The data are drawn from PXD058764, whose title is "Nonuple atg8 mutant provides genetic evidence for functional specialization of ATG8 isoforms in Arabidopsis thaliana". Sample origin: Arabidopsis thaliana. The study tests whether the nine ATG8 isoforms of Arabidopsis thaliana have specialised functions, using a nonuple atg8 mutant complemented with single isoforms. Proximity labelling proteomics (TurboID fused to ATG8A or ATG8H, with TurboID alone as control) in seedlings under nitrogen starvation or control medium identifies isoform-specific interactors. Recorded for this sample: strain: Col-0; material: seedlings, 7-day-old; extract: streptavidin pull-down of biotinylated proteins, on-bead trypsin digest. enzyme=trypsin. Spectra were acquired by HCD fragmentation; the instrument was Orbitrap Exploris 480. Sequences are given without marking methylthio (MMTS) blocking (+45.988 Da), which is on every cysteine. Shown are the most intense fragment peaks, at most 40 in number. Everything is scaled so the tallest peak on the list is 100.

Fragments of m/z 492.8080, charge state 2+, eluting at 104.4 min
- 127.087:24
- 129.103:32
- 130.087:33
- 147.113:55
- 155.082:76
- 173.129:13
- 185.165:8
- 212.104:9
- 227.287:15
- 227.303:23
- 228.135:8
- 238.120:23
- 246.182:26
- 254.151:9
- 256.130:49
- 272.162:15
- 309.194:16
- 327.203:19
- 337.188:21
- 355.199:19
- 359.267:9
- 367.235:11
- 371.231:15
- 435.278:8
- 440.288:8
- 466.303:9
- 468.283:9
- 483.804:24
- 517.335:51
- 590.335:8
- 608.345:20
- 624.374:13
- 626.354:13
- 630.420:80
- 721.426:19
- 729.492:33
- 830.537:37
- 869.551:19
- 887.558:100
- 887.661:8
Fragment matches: 147.113 [y1]; 246.182 [y2]; 359.267 [y3]; 517.335 [y5]; 630.420 [y6]; 729.492 [y7]; 830.537 [y8]; 887.558 [y9]; 155.082 [b2]; 256.130 [b3]; 355.199 [b4]; 468.283 [b5]; 626.354 [b7]; 129.103 [y1-H2O]; 130.087 [y1-NH3]; 869.551 [y9-H2O]; 435.278 [y9-H2O 2+]; 238.120 [b3-H2O]; 337.188 [b4-H2O]; 608.345 [b7-H2O]; 721.426 [b8-H2O]; 127.087 [a2]; 228.135 [a3]; 327.203 [a4]; 440.288 [a5]; 483.804 [p-H2O 2+]; 254.151 [int. LGT-H2O]; 272.162 [int. LGT]; 371.231 [int. GTVL]
Putative IDs: {"PGTVLGTLVK": "99%"}
Elemental formula: C45H81N11O13
Observed mass: 983.601 Da
Peptide ends: one end was not made by the enzyme
Residues the ladder does not order: G6-T7